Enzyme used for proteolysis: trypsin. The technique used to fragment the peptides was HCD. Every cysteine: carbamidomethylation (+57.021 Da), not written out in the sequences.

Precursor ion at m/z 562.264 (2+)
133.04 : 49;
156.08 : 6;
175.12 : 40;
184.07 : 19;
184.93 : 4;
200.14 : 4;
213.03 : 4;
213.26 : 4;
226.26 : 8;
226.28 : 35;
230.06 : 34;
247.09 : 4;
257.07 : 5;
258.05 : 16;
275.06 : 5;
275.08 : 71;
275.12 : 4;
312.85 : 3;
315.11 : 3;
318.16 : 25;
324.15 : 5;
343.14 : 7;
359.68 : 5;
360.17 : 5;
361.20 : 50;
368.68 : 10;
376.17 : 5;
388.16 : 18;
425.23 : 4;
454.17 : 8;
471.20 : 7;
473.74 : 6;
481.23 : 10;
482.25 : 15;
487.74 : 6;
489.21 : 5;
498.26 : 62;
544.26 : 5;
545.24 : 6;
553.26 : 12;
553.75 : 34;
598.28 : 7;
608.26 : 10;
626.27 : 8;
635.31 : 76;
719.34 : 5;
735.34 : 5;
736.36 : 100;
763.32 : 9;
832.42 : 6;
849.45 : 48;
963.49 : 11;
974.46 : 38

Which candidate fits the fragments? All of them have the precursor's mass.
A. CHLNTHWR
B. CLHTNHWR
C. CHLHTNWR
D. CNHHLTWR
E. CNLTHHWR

The peptide is CNLTHHWR (E).

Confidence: firm, 99%
Explained peaks: 175.12 [y1], 361.20 [y2], 498.26 [y3], 635.31 [y4], 318.16 [y4++], 736.36 [y5], 368.68 [y5++], 849.45 [y6], 425.23 [y6++], 963.49 [y7], 482.25 [y7++], 275.08 [b2], 388.16 [b3], 489.21 [b4], 626.27 [b5], 763.32 [b6], 481.23 [y3-NH3], 719.34 [y5-NH3], 359.68 [y5-H2O++], 832.42 [y6-NH3], 473.74 [y7-NH3++], 257.07 [b2-H2O], 258.05 [b2-NH3], 471.20 [b4-H2O], 608.26 [b5-H2O], 133.04 [a1], 247.09 [a2], 360.17 [a3], 598.28 [a5], 735.34 [a6], 553.26 [prec-H2O++], 553.75 [prec-NH3++], 275.12 [internal HH], 324.15 [internal HW], 376.17 [internal THH]